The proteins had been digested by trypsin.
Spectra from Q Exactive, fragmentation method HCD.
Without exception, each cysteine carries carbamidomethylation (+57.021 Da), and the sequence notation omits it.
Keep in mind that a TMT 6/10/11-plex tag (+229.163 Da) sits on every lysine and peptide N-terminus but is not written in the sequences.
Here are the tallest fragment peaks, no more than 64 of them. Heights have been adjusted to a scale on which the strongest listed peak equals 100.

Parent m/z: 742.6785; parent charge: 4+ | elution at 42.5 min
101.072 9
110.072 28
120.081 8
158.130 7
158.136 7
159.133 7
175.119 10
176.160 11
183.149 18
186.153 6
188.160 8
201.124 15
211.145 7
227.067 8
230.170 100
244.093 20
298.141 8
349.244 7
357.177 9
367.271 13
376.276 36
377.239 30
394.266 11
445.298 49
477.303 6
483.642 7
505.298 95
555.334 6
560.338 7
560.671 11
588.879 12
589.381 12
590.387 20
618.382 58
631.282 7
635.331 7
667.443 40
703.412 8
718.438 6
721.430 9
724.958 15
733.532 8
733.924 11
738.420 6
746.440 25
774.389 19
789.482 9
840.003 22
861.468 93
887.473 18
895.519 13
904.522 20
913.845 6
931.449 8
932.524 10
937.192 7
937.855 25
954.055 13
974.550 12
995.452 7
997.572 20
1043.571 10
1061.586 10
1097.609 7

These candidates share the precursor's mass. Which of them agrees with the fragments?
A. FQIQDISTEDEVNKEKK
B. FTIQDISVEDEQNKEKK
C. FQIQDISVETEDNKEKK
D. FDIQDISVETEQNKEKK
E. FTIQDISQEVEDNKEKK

FQIQDISVETEDNKEKK, labeled C. Counting the matched b and y ions gives 14 for A, 6 for B, 20 for C, 6 for D and 9 for E.

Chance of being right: 99%
Peak annotations: 101.07 imm. Q | 120.08 imm. F | 201.12 int IS | 230.17 cleaved tag | 244.09 int QD | 349.24 a1 | 357.18 int IQD | 367.27 y2^2+ | 376.28 y1 | 377.24 b1 | 445.30 y5^3+ | 477.30 a2 | 483.64 y6^3+ | 505.30 b2 | 560.34 y8^3+ | 560.67 y8^3+ 13C | 590.39 a3 | 618.38 b3 | 667.44 y5^2+ | 724.96 y6^2+ | 733.53 y2 | 738.42 parent-NH3^4+ | 746.44 b4 | 789.48 y7^2+ | 840.00 y8^2+ | 861.47 b5 | 895.52 y9-H2O^2+ | 904.52 y9^2+ | 954.06 y10^2+ | 974.55 b6 | 997.57 y11^2+ | 1043.57 b7-H2O | 1061.59 b7